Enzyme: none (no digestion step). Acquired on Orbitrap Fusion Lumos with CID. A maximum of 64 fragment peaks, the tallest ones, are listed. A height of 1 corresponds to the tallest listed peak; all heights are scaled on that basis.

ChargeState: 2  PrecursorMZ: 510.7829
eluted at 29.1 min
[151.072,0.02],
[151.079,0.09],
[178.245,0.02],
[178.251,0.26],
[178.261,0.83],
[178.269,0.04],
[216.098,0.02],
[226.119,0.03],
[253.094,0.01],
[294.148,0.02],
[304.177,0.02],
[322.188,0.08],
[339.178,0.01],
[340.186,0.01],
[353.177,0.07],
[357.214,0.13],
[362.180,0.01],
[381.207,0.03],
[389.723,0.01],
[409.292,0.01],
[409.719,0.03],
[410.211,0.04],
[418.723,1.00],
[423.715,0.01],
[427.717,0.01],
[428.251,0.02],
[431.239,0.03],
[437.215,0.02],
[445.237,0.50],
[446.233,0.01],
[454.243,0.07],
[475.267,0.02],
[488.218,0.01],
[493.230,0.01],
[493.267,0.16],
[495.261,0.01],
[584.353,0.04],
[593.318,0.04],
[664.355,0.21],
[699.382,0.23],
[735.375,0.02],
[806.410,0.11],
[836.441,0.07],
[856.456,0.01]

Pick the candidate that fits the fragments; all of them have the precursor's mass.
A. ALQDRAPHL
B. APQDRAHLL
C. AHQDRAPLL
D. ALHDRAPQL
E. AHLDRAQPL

Chosen: D (ALHDRAPQL).

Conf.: 0.99
Peak labels: int(PQ) at 226.119, int(HD) at 253.094, b3-H2O at 304.177, b3 at 322.188, y3-NH3 at 340.186, y3 at 357.214, b7 2+ at 381.207, y7-H2O 2+ at 409.719, y7-NH3 2+ at 410.211, y7 2+ at 418.723, y4 at 428.251, b4 at 437.215, b8 2+ at 445.237, y8 2+ at 475.267, y5 at 584.353, b5 at 593.318, b6 at 664.355, y6 at 699.382, y7 at 836.441